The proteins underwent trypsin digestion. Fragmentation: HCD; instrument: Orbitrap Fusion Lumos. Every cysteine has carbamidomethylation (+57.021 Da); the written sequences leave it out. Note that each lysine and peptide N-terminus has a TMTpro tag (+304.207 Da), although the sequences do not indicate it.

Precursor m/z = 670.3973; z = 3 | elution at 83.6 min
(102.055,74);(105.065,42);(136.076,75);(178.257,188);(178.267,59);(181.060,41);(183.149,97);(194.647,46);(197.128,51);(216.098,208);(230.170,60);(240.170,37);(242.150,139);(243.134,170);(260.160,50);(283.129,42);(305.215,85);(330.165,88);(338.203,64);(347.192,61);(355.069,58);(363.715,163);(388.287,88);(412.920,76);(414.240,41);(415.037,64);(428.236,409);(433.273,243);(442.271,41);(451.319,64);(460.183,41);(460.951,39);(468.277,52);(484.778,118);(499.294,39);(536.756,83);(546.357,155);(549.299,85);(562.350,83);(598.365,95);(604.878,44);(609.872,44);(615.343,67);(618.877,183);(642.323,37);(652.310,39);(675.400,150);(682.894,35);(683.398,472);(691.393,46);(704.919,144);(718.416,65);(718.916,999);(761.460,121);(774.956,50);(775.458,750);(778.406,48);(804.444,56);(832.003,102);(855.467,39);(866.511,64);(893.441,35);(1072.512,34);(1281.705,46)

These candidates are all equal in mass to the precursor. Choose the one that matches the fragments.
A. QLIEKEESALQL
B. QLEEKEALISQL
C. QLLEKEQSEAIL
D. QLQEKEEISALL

B. Matched fragment ions of the b and y series: 3 for A, 11 for B, 2 for C and 3 for D.

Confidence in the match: 99%
Matched peaks: y2+ +QL at 260.16; y3+ +S at 347.19; b1+ +Q at 433.27; b2+ +L at 546.36; b3+ +E at 675.40; b4+ +E at 804.44; b5++ +K at 618.88; b6++ +E at 683.40; b7++ +A at 718.92; b8++ +L at 775.46; b9++ +I at 832.00; y2-H2O+ at 242.15; y2-NH3+ at 243.13; y3-NH3+ at 330.17; y4-H2O+ at 442.27; b5-H2O++ at 609.87; b10-H2O++ at 866.51; int SQ at 216.10; int EK at 562.35; int EEK at 691.39; immonium E at 102.06; intact tag at 305.22